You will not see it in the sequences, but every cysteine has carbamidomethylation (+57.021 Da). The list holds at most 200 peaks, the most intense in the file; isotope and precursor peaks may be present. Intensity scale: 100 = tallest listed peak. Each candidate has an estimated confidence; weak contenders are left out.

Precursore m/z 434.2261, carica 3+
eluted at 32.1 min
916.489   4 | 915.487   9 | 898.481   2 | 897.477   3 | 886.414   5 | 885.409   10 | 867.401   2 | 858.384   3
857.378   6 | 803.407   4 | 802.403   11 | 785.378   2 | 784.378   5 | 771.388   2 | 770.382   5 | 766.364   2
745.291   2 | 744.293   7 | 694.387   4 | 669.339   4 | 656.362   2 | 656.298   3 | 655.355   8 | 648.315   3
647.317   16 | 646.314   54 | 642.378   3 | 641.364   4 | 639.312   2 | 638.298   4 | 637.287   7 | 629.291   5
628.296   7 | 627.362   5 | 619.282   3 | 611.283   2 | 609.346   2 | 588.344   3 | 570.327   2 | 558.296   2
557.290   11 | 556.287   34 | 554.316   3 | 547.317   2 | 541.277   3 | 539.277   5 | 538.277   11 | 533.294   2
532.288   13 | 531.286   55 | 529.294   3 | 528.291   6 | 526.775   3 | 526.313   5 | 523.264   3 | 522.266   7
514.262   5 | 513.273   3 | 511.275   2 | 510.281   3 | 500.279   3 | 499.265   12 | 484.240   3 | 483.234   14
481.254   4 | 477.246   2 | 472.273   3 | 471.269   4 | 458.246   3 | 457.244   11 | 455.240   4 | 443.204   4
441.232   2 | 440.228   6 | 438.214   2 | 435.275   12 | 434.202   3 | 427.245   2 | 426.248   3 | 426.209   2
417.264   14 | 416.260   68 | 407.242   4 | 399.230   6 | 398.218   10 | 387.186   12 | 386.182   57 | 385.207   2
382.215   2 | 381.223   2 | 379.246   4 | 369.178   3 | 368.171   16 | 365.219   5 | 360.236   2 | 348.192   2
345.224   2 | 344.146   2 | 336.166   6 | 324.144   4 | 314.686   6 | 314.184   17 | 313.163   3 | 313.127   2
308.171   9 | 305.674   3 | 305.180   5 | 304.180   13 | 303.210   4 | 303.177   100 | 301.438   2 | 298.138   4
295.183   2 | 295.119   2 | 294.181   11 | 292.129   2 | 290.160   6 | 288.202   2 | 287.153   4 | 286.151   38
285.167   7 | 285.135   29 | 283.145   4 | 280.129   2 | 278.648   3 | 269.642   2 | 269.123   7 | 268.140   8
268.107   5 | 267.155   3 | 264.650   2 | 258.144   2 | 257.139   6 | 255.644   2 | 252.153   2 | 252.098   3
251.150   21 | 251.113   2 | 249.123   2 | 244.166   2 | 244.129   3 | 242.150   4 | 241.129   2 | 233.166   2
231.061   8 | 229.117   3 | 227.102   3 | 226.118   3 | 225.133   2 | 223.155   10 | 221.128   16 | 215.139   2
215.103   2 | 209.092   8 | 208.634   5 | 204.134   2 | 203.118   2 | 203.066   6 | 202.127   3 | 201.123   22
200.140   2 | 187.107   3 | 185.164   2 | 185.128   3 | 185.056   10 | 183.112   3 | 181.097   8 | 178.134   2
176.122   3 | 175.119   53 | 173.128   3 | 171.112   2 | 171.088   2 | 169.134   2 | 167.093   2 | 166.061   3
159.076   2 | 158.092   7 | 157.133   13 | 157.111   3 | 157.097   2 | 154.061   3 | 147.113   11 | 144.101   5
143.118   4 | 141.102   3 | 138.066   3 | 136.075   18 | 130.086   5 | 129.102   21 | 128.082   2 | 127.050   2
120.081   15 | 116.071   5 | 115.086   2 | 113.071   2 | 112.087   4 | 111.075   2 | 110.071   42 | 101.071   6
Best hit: TFHLGVDDIQR - 99%
Modifications: none; Molecular formula: C57H89N17O18; Error: -0.5 ppm; Matched intensity: 68%; Backbone bonds with an ion: 9 of 10; Source protein: Matrix metallopeptidase 26 (MMP26, A0A3Q2I1S9); Taxon: Equus caballus; Precursor neutral mass: 1299.656 Da; Residues the ladder does not order: T1-F2
Fragment annotation: 101.071 imm. Q, 110.071 imm. H, 111.075 imm. H M+1, 112.087 imm. R-NH3, 120.081 imm. F, 129.102 int. GV-CO, 143.118 int. LG-CO, 157.097 int. GV, 158.092 y1-NH3, 171.112 int. LG, 175.119 y1, 176.122 y1 M+1, 187.107 int. VD-CO, 201.123 int. DI-CO, 202.127 int. DI-CO M+1, 203.066 int. DD-CO, 208.634 y3++, 215.103 int. VD, 221.128 a2, 223.155 int. HL-CO, 229.117 int. DI, 231.061 int. DD, 241.129 b4-H2O++, 242.150 int. IQ, 249.123 b2, 251.150 int. HL, 252.153 int. HL M+1, 257.139 y4-H2O++, 269.642 b5-H2O++, 278.648 b5++, 285.135 int. FH, 285.167 y2-H2O, 286.151 y2-NH3, 287.153 y2-NH3 M+1, 303.177 y2, 304.180 y2 M+1, 308.171 int. HLG, 344.146 int. DDI, 368.171 b3-H2O, 369.178 b3-H2O M+1, 385.207 int. LGVD, 386.182 b3, 387.186 b3 M+1, 398.218 int. FHL, 399.230 y3-NH3, 407.242 int. HLGV, 416.260 y3, 417.264 y3 M+1, 443.204 b8++, 455.240 int. FHLG, 471.269 a4, 481.254 b4-H2O, 499.265 b4, 513.273 y4-H2O, 514.262 y4-NH3, 526.775 y9++, 528.291 a5, 529.294 a5 M+1, 531.286 y4, 532.288 y4 M+1, 533.294 y4 M+2, 538.277 b5-H2O, 539.277 b5-H2O M+1, 556.287 b5, 557.290 b5 M+1, 558.296 b5 M+2, 627.362 a6, 629.291 y5-NH3, 646.314 y5, 647.317 y5 M+1, 648.315 y5 M+2, 655.355 b6, 656.362 b6 M+1, 770.382 b7, 771.388 b7 M+1, 802.403 y7, 803.407 y7 M+1, 867.401 b8-H2O, 885.409 b8, 886.414 b8 M+1, 897.477 y8-H2O, 898.481 y8-H2O M+1, 915.487 y8, 916.489 y8 M+1

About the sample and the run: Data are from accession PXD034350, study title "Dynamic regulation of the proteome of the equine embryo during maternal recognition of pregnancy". This one is from Equus caballus. Recorded for this sample: material: embryo (conceptus). Proteolytic enzyme: trypsin. Which instrument and fragmentation? Q Exactive HF and HCD.